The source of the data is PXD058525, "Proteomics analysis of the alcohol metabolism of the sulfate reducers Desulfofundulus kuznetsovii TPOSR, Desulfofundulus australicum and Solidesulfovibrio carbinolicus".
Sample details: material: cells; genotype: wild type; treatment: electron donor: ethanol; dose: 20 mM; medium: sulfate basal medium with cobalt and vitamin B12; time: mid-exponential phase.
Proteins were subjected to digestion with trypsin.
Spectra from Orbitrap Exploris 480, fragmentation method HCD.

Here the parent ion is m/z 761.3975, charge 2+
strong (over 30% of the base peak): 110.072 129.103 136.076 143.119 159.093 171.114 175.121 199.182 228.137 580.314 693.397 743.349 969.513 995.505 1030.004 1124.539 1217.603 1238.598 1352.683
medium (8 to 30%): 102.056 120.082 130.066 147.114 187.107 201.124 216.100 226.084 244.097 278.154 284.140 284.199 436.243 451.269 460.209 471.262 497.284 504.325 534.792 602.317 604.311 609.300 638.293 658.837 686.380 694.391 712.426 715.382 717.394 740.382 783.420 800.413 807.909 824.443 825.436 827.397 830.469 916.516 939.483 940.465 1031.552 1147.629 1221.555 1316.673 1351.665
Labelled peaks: 175.121 y_1 +R, 451.269 y_3 +YL, 580.314 y_4 +E, 693.397 y_5 +L, 824.443 y_6 +M, 995.505 y_8 +GN, 1124.539 y_9 +E, 1238.598 y_10 +N, 1351.665 y_11 +I, 171.114 b_2 +AV, 284.199 b_3 +I, 1221.555 y_10-NH3, 143.119 a_2, 102.056 E immonium, 136.076 Y immonium
Plausible peptides: {"AVINEGNMLEYLR": "99%"}
Modifications: none
Calculated mass: 1520.7657 Da
Error: +9.7 ppm
Share of listed intensity explained: 35%
Bond coverage: 9 of 12
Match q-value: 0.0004
Source protein: Acyl-CoA synthetase (C3Y92_09500, A0A4P6HLJ4)
Residues: 193-205
Observed mass: 1520.780 Da